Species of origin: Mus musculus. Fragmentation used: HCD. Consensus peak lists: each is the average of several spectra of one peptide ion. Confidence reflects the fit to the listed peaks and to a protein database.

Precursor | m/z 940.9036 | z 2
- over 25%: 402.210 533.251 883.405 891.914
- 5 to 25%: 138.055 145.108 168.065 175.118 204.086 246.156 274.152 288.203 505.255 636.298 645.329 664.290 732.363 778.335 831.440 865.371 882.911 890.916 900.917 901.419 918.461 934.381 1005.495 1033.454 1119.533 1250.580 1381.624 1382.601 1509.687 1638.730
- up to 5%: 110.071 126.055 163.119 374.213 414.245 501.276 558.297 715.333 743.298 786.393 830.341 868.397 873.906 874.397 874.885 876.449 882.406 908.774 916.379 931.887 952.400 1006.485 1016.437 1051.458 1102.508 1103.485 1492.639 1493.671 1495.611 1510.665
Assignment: [+144.1021]-EQMMNSSVSSGSGS[+79.9663]LR - moderate; alternatively [+144.1021]-EQMMNSSVSSGS[+79.9663]GSLR - very weak
The site of the modification is ambiguous.
Annotated peaks (best match):
891.914 → precursor-H3PO4 2+
533.251 → b3
402.210 → b2
732.363 → y8-H3PO4
274.152 → b1
1119.533 → y12-H3PO4
664.290 → b4
778.335 → b5
1250.580 → y13-H3PO4
1005.495 → y11-H3PO4
288.203 → y2
175.118 → y1
1381.624 → y14-H3PO4
246.156 → a1
1033.454 → b8-H2O
645.329 → y7-H3PO4
918.461 → y10-H3PO4
1509.687 → y15-H3PO4
505.255 → a3
145.108 → intact tag
831.440 → y9-H3PO4
934.381 → b7-H2O
636.298 → a4
865.371 → b6
558.297 → y6-H3PO4
1006.485 → y11-H3PO4 iso1
952.400 → b7
830.341 → y8
414.245 → y4-H3PO4
501.276 → y5-H3PO4
931.887 → precursor-H2O 2+
1051.458 → b8
1016.437 → y10
374.213 → a2
1495.611 → b14-H3PO4
1103.485 → y11
743.298 → y7